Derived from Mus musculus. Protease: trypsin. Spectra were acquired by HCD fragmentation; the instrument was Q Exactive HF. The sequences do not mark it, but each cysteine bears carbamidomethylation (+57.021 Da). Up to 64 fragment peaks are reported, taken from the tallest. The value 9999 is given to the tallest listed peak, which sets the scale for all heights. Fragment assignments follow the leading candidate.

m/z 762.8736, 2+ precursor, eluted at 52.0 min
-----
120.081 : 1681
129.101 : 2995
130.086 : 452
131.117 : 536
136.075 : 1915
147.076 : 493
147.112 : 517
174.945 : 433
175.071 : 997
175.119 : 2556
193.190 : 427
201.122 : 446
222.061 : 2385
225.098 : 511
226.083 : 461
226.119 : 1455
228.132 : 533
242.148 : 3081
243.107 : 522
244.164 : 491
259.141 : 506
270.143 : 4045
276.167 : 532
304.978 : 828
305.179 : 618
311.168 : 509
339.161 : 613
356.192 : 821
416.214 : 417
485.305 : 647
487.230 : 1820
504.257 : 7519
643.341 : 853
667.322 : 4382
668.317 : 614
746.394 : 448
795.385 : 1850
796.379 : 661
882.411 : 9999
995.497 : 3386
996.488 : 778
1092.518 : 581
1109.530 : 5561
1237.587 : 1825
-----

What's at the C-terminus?
Arginine (R).

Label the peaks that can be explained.
136.08 imm. Y | 147.08 a2 | 175.07 b2 | 175.12 y1 | 201.12 SL internal | 242.15 LQ internal | 243.11 QN internal | 259.14 y2-NH3 | 270.14 b3-H2O | 276.17 y2 | 356.19 LQN internal | 416.21 b4 | 487.23 y4-NH3 | 504.26 y4 | 643.34 b6 | 667.32 y5 | 795.39 y6 | 882.41 y7 | 995.50 y8 | 1092.52 y9-NH3 | 1109.53 y9 | 1237.59 y10

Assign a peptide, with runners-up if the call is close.
SSLQNLSQYPMTR 0.99

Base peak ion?
The ion at m/z 882.411 is y7, corresponding to the last 7 residues (SQYPMTR), charge 1+.

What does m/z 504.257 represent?
The peak at m/z 504.257 comes from y4, that is, the last 4 residues (PMTR), charge 1+.

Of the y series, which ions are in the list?
y1, y2, y4, y5, y6, y7, y8, y9 and y10.

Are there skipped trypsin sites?
None present.